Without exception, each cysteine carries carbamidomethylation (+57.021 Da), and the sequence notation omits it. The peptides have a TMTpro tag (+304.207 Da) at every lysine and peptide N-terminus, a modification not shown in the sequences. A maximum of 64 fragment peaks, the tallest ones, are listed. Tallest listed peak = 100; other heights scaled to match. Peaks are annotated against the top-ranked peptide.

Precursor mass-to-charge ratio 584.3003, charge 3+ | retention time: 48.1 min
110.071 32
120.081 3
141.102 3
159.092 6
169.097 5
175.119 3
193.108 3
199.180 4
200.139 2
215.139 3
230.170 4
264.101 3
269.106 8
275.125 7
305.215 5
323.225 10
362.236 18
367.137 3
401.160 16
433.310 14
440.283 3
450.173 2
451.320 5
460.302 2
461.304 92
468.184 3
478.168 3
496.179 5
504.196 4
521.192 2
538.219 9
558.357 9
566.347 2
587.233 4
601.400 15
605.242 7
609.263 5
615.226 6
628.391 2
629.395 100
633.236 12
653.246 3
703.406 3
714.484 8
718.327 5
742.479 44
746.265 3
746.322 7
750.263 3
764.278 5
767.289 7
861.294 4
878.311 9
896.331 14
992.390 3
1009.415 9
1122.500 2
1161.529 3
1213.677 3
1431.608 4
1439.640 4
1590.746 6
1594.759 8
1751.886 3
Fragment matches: 629.40 -> b4, 461.30 -> b2, 742.48 -> b5, 110.07 -> H immonium, 362.24 -> b1, 401.16 -> y3, 601.40 -> a4, 433.31 -> a2, 896.33 -> y7, 1009.42 -> y8, 538.22 -> y4, 558.36 -> b3, 714.48 -> a5, 269.11 -> int(HM), 767.29 -> y6, 275.13 -> int(HH), 496.18 -> int(ENDH), 169.10 -> int(PA), 305.22 -> cleaved tag, 504.20 -> int(NDHH), 141.10 -> int(PA-CO), 992.39 -> y8-NH3, 653.25 -> y5, 264.10 -> y2, 750.26 -> y6-NH3, 367.14 -> int(NDH), 1213.68 -> b9, 1122.50 -> y9, 521.19 -> y4-NH3
Best candidate: GVPALIENDHHMN
Probability: 0.99
Calculated monoisotopic mass: 1749.8793 Da
Precursor error: -0.1 ppm
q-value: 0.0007
Protein: Glycogen debranching enzyme (Agl, A6HVA9)
Protein's organism: Rattus norvegicus
Observed mass: 1749.879 Da
Residues the ladder does not order: M12-N13

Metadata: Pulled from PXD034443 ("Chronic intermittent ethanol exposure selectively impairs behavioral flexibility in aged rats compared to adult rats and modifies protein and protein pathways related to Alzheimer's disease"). Sampled organism(s): Rattus norvegicus. Sample conditions: material: hippocampus; time: aged (70 weeks old at start); tmt mix: ethanol gavage and water gavage rats; fraction: 20. Protein digestion was performed with trypsin. Mass spectrometer used: Q Exactive HF.